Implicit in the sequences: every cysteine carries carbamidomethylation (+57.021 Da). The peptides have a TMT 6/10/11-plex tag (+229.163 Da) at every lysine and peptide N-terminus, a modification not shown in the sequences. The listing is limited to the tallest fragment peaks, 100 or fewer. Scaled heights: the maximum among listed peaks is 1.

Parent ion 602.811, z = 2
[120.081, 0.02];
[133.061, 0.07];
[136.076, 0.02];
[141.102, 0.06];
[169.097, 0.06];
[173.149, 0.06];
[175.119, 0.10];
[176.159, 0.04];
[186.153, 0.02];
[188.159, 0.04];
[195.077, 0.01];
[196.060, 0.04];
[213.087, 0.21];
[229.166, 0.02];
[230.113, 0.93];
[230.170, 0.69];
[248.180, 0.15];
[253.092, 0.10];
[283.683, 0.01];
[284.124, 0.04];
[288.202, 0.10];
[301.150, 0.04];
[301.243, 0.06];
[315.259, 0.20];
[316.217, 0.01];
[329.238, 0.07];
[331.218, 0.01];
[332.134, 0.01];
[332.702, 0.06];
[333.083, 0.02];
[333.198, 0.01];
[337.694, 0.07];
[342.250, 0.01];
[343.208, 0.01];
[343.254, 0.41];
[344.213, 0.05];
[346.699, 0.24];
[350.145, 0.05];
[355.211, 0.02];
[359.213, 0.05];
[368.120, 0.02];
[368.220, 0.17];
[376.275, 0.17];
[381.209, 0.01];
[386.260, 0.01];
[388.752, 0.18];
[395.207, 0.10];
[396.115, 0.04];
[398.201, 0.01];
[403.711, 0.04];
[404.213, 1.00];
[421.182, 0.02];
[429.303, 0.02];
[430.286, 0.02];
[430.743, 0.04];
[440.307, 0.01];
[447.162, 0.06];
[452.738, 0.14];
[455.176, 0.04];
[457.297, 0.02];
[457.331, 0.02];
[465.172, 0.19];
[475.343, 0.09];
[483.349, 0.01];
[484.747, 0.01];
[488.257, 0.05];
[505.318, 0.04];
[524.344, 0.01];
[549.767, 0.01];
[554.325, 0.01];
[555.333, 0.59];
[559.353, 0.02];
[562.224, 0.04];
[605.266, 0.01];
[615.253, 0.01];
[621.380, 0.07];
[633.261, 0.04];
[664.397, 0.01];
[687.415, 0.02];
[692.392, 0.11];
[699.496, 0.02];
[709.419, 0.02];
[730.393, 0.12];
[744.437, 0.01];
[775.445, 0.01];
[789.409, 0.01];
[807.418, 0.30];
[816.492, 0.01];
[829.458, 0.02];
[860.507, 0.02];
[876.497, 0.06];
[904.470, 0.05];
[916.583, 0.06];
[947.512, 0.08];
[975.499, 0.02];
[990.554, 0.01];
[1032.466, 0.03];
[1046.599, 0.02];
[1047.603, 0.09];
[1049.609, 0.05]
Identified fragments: 133.06 y1 +N, 230.11 y2 +P, 301.15 y3 +A, 398.20 y4 +P, 343.25 b1 +I, 440.31 b2 +P, 555.33 b3 +D, 692.39 b4 +H, 346.70 b4++, 807.42 b5 +D, 404.21 b5++, 904.47 b6 +P, 452.74 b6++, 975.50 b7 +A, 488.26 b7++, 213.09 y2-NH3, 284.12 y3-NH3, 633.26 y6-NH3, 337.69 b4-H2O++, 789.41 b5-H2O, 395.21 b5-H2O++, 315.26 a1, 664.40 a4, 947.51 a7, 141.10 internal-PA-CO, 169.10 internal-PA, 253.09 internal-DH, 350.15 internal-PDH, 368.12 internal-DHD, 421.18 internal-HDPA, 465.17 internal-PDHD, 562.22 internal-PDHDP, 230.17 cleaved tag
Call: IPDHDPAPN (prob. 0.99)
Modified residues: only the fixed ones; Chemical formula: C50[13C]4H82N13[15N]O17; Calculated mass: 1203.6087 Da; Source protein: Ribosome-binding protein 1 (RRBP1, Q9P2E9); Protein positions: 83-91; Specificity: one end was not made by the enzyme; Residues whose order the peaks leave open: none

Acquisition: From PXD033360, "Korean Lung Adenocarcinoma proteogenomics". Sample organism: Homo sapiens. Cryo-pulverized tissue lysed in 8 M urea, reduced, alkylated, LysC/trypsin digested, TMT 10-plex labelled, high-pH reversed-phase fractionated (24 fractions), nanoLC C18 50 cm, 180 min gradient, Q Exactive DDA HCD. Conditions of this sample: material: lung tissue; clinical group: never-smoker lung adenocarcinoma without EGFR or ALK alteration; extract: tryptic peptides, high-pH reversed-phase fraction, global proteome; fraction: 18. Proteolysis was carried out with trypsin. Recorded with HCD fragmentation (instrument: Q Exactive).